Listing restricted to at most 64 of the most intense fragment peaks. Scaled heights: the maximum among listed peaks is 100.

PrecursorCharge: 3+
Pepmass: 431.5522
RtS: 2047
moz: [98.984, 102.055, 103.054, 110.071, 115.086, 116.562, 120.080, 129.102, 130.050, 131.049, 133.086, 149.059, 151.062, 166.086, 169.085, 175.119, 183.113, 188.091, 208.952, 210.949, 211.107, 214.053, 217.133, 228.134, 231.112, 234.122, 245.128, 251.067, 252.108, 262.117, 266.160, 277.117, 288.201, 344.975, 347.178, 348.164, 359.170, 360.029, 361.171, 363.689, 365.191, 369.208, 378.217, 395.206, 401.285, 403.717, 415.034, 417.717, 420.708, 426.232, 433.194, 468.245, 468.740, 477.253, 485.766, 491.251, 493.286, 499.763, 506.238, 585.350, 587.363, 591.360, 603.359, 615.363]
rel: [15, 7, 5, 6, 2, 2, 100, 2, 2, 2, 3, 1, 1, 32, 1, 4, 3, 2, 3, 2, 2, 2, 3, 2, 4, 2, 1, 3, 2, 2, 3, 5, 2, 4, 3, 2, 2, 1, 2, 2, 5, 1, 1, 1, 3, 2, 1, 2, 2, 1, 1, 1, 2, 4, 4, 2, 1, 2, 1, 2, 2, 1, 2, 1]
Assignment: LNHKPFNFEF
Chance of being right: 99%
Other possibilities: n/a
Molecular formula: C63H85N15O15
Monoisotopic mass: 1291.6350 Da
Precursor error: -0.1 ppm
Matched intensity: 67%
Neutral mass: 1291.635 Da
Labelled peaks:
m/z 102.06: imm. E
m/z 110.07: imm. H
m/z 120.08: imm. F
m/z 166.09: y1
m/z 211.11: b2-NH3
m/z 217.13: int PF-CO
m/z 228.13: b2
m/z 234.12: int FN-CO
m/z 245.13: int PF
m/z 252.11: int NH
m/z 262.12: int FN
m/z 266.16: int HK
m/z 277.12: y2-H2O
m/z 347.18: b3-H2O
m/z 348.16: b3-NH3
m/z 359.17: int PFN
m/z 365.19: b3
m/z 369.21: b6^2
m/z 417.72: b7-NH3^2
m/z 426.23: b7^2
m/z 477.25: int NHKP
m/z 491.25: b8-NH3^2
m/z 493.29: b4
m/z 499.76: b8^2
m/z 506.24: int PFNF

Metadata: The origin of the sample is Drosophila melanogaster. The study asks which fat body-derived humoral proteins, secreted through the Golgi, support wing imaginal disc repair in Drosophila larvae. Golgi-targeted (Mgat2-V5-TurboID), ER-targeted (BirA*G3-ER) or cytosolic (V5-TurboID) biotin ligases were expressed in the fat body. Biotinylated hemolymph proteins were profiled at 0 h and 6 h after genetic wing disc ablation, or without ablation, in three biological replicates. Larval hemolymph was collected; biotinylated proteins were captured on NeutrAvidin beads, trypsin-digested and desalted on SDB tips. Peptides ran on EASY-nLC 1200 with a C18 nano column and Q Exactive in data-dependent mode, with label-free quantification. Experimental condition: material: larval hemolymph; genotype: fat body Mgat2-V5-TurboID (Golgi-targeted); treatment: wing disc ablation. Protease for the digest: trypsin. Fragmentation: HCD; instrument: Q Exactive.